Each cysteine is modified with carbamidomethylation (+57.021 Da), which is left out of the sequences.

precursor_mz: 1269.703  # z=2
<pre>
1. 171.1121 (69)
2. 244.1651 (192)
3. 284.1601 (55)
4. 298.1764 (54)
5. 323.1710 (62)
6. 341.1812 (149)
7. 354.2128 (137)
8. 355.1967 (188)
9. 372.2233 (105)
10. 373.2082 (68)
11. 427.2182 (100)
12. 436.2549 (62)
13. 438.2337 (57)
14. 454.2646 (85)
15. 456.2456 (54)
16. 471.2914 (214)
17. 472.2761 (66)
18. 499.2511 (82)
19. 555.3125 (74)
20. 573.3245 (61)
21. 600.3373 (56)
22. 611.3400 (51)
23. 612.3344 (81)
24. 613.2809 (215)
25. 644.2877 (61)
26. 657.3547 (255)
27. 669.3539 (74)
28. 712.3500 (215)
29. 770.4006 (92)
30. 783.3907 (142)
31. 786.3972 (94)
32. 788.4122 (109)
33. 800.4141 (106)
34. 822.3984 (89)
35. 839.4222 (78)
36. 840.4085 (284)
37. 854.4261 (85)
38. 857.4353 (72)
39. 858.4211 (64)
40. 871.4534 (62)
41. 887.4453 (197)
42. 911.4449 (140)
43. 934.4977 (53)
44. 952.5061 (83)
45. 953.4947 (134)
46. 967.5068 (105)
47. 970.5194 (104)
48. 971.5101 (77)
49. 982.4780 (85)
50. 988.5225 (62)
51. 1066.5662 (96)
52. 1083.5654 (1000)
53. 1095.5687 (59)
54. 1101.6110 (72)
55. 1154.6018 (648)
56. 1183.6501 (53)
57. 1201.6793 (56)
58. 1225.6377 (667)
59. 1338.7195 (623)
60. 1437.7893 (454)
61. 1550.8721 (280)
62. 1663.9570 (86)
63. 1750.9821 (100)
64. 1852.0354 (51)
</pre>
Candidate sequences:
1) AVSTLTNTSLLVIAAPVTEGEVQPK (confident, 99%)
Chemical formula: C112H192N28O38 | Intensity explained: 74% | Measured neutral mass: 2537.391 Da | Order not shown by the fragments: A1-V2, S3-L5, P16-V17, P24-K25
Explained peaks:
* 1083.5654 = y10
* 1225.6377 = y12
* 1154.6018 = y11
* 1338.7195 = y13
* 1437.7893 = y14
* 1550.8721 = y15
* 657.3547 = y6
* 613.2809 = PVTEGE internal
* 471.2914 = y4
* 887.4453 = y8
* 244.1651 = y2
* 355.1967 = y3-17
* 341.1812 = b4-18
* 354.2128 = y3-18
* 788.4122 = b8
* 372.2233 = y3
* 970.5194 = b10-18
* 427.2182 = PVTE internal
* 1750.9821 = y17
* 786.3972 = y7
* 770.4006 = b8-18
* 1663.9570 = y16
* 454.2646 = b5-18
* 971.5101 = b10-17
* 555.3125 = b6-18
* 669.3539 = b7-18
* 1101.6110 = b11
* 857.4353 = b9-18
* 171.1121 = b2
* 472.2761 = b5
* 858.4211 = b9-17
* 988.5225 = b10
* 573.3245 = b6
* 600.3373 = y5
* 298.1764 = PVT internal
* 1183.6501 = b12-17
* 1852.0354 = y18

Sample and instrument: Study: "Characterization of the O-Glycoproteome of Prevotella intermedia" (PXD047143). organism=Prevotella intermedia ATCC 25611 = DSM 20706. Sample conditions: strain: ATCC 25611. The sample was digested using trypsin. MS used: Orbitrap Fusion Lumos.